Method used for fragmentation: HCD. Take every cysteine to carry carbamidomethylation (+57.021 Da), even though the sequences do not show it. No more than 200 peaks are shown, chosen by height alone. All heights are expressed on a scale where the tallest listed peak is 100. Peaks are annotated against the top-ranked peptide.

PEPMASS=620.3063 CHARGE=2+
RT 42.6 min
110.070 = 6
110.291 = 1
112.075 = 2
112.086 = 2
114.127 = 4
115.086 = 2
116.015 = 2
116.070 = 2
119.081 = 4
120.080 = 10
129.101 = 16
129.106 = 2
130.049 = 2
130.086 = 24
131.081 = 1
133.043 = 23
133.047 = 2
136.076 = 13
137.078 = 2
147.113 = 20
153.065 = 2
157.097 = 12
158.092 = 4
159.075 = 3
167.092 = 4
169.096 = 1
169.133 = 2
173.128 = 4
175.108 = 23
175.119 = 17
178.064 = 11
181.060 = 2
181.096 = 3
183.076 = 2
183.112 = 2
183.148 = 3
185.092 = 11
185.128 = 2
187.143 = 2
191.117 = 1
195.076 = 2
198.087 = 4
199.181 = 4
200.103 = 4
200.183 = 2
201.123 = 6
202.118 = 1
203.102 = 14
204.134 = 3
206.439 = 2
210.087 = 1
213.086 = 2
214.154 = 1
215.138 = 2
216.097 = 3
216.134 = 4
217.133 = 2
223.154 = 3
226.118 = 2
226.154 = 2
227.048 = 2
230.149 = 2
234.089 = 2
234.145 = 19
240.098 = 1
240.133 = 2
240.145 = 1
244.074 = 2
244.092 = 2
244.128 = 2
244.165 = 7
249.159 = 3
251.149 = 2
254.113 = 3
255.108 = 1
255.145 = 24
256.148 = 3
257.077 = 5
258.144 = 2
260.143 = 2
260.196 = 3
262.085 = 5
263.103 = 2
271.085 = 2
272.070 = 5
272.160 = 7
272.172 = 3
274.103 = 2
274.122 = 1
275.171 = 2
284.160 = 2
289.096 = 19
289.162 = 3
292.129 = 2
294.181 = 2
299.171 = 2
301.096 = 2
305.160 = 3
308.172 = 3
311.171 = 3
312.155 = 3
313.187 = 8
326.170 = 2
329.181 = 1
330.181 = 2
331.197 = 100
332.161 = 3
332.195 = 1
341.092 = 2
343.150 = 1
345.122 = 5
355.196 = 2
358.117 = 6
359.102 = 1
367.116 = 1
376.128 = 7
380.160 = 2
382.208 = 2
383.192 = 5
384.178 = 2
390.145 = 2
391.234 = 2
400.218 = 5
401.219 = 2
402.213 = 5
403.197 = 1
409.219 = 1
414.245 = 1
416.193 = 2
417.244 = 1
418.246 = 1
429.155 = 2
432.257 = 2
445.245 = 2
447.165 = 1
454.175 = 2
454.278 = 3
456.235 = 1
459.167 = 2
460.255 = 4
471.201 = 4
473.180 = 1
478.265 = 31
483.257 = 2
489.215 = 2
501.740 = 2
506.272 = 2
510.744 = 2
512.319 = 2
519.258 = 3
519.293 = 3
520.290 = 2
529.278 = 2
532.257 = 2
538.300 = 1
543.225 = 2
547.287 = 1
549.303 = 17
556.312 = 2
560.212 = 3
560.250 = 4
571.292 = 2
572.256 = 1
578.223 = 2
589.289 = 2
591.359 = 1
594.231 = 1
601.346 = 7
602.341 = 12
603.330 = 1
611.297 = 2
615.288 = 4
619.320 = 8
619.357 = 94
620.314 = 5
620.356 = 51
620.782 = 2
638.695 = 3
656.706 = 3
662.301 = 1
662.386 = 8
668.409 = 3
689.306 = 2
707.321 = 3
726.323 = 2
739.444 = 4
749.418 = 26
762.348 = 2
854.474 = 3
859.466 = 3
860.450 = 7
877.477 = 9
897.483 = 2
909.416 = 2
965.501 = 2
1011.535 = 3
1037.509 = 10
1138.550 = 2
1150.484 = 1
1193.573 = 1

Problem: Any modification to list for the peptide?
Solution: No, none.

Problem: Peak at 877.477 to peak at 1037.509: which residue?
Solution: Delta = 160.032; match: cysteine (C) with carbamidomethylation (residue mass 160.031).

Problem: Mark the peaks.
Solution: 147.113 = y1, 234.145 = y2, 331.197 = y3, 478.265 = y4, 549.303 = y5, 662.386 = y6, 749.418 = y7, 877.477 = y8, 1037.509 = y9, 519.258 = y9++, 1138.550 = y10, 203.102 = b2, 578.223 = b5, 762.348 = b7, 909.416 = b8, 129.101 = y1-H2O, 130.086 = y1-NH3, 216.134 = y2-H2O, 313.187 = y3-H2O, 460.255 = y4-H2O, 859.466 = y8-H2O, 860.450 = y8-NH3, 510.744 = y9-NH3++, 185.092 = b2-H2O, 345.122 = b3-H2O, 473.180 = b4-H2O, 560.212 = b5-H2O, 175.108 = a2, 611.297 = precursor-H2O++, 173.128 = int(SI-CO), 183.112 = int(SI-H2O), 185.128 = int(IA), 198.087 = int(QS-H2O), 201.123 = int(SI), 216.097 = int(QS), 234.089 = int(TC-CO), 244.074 = int(TC-H2O), 262.085 = int(TC), 272.160 = int(SIA), 289.096 = int(CQ), 311.171 = int(QSI-H2O), 329.181 = int(QSI), 332.161 = int(FPS), 332.195 = int(IAF), 358.117 = int(CQS-H2O), 376.128 = int(CQS), 390.145 = int(TCQ), 400.218 = int(QSIA), 403.197 = int(AFPS), 489.215 = int(CQSI), 120.080 = F immonium, 133.043 = C(cam) immonium, 401.219 = int(QSIA) M+1

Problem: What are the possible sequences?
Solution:
1. TTCQSIAFPSK (99%)

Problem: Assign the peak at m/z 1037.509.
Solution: m/z 1037.509 is y9: the last 9 residues (CQSIAFPSK), charge 1+.

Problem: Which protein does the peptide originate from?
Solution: Myelin proteolipid protein (PLP1, P60201), residues 182 to 192.